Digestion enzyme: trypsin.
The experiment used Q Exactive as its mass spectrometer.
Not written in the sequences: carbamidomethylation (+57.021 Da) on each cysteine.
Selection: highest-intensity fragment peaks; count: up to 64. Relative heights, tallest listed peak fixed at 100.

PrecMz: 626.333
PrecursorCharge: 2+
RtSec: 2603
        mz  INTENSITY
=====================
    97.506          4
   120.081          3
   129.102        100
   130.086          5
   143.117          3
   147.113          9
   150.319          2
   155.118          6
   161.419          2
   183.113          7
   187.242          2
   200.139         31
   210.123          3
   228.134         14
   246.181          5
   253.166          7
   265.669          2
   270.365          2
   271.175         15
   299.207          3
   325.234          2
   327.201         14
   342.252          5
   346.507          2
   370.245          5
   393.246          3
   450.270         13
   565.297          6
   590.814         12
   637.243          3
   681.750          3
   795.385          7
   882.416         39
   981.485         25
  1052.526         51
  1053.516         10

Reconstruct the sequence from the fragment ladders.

Precursor: m/z 626.333; charge: 2+; neutral mass: 1250.651 Da.

From a start of water plus a proton (19.018), the y ions read from the C-terminal end:
y1 147.113: +128.095 = K
y2 246.181: +99.068 = V
y3 393.246: +147.065 = F
y4 450.270: +57.024 = G
y5 565.297: +115.027 = D
y7 795.385: +230.088 = a gap that fits E + T (order open)
y8 882.416: +87.031 = S
y9 981.485: +99.069 = V
y10 1052.526: +71.041 = A
End of the y ladder to MH+: 199.13 = a gap that fits A + K (order open)

The b series is read from the N-terminus and starts from a proton (1.007):
b2 200.139: +199.132 = a gap that fits A + K (order open)
b3 271.175: +71.036 = A
b4 370.245: +99.070 = V

These steps get as far as [199.132 Da]AVS[230.088 Da]DGFVK, leaving the gaps open.

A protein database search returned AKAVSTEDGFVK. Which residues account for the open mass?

199.132 = AK (calculated 199.132)
230.088 = TE (calculated 230.090)
Peptide mass: 1250.651 Da (calculated).

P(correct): 99%
Annotated peaks: immonium F = 120.081 | y1-H2O = 129.102 | y1-NH3 = 130.086 | y1 = 147.113 | b2-NH3 = 183.113 | b2 = 200.139 | y2 = 246.181 | b3-H2O = 253.166 | b3 = 271.175 | int KAV = 299.207 | a4 = 342.252 | b4 = 370.245 | y3 = 393.246 | y4 = 450.270 | y5 = 565.297 | y11++ = 590.814 | y7 = 795.385 | y8 = 882.416 | y9 = 981.485 | y10 = 1052.526